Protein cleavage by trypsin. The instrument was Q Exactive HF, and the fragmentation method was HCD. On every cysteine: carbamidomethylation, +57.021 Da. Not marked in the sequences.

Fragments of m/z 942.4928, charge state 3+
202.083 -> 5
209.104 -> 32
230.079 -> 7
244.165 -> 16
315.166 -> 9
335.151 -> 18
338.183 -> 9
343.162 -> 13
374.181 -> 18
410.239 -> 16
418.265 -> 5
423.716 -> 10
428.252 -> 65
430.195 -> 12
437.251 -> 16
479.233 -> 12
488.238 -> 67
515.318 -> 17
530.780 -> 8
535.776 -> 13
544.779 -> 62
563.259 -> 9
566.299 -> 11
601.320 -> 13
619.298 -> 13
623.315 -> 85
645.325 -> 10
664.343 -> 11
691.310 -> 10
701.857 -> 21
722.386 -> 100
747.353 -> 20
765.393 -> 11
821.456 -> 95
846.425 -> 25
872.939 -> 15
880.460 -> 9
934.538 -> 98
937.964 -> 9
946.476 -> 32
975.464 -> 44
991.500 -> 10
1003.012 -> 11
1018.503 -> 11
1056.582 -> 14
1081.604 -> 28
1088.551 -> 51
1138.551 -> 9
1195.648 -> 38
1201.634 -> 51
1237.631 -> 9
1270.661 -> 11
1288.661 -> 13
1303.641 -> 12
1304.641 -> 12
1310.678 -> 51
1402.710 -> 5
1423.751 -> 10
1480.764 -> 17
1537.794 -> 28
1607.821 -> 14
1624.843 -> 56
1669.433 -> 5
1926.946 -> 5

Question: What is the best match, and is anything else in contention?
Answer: {"AHTTAHQVELISGGLDNFLVVGEVYR": "confident, 99%"}

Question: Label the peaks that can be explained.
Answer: 338.183: y2, 437.251: y3, 566.299: y4, 623.315: y5, 722.386: y6, 821.456: y7, 934.538: y8, 1081.604: y9, 1195.648: y10, 1310.678: y11, 1423.751: y12, 1537.794: y14, 1624.843: y15, 209.104: b2, 619.298: b6, 747.353: b7, 374.181: b7^2, 846.425: b8, 423.716: b8^2, 975.464: b9, 488.238: b9^2, 1088.551: b10, 544.779: b10^2, 1201.634: b11, 601.320: b11^2, 1288.661: b12, 1402.710: b14, 701.857: b14^2, 872.939: b17^2, 946.476: b18^2, 1003.012: b19^2, 1607.821: y15-NH3, 479.233: b9-H2O^2, 535.776: b10-H2O^2, 1270.661: b12-H2O, 664.343: b13-H2O^2, 937.964: b18-NH3^2, 202.083: int. SGG, 230.079: int. DN, 315.166: int. ISGG, 343.162: int. LDN
Probably mixed in: TAAIHAEAPEFVQM[Oxidation]SVEQEILVTGIK [z=3] - 418.265: y4, 765.393: b8, 1138.551: b11, 1237.631: b12